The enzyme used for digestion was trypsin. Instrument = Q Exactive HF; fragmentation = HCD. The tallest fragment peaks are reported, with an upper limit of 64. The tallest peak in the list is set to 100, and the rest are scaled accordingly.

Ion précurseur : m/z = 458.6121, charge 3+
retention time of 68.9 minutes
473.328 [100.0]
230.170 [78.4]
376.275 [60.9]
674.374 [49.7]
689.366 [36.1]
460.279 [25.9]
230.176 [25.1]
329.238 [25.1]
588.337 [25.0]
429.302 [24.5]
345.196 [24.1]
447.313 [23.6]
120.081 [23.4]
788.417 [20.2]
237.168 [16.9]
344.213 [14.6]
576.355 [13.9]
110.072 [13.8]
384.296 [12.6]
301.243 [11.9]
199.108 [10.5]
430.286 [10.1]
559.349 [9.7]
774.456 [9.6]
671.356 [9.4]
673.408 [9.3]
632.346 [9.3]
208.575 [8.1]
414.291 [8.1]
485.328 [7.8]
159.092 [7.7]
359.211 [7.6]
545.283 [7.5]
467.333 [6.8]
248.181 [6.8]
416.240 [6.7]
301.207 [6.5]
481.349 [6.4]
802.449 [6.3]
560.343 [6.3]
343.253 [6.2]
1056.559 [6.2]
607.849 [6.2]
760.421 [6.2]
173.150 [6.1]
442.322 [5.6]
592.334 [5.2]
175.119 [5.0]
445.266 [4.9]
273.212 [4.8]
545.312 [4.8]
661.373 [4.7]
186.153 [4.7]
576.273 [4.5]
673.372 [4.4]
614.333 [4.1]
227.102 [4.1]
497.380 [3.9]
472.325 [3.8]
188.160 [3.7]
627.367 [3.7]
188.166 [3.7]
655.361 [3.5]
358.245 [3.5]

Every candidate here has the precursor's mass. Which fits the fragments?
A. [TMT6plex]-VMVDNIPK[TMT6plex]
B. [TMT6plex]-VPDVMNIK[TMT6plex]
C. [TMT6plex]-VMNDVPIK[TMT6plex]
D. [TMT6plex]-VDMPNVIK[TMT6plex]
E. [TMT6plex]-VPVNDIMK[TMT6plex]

(A)
b and y ions matched: 8 for A, 2 for B, 4 for C, 2 for D and 2 for E.

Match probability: 0.99
Peak assignments: intact tag at 230.17, y(2)++ at 237.17, a(1) at 301.24, b(1) at 329.24, y(1) at 376.28, b(2) at 460.28, y(2) at 473.33, b(3) at 559.35, b(4) at 674.37, a(5) at 760.42, b(5) at 788.42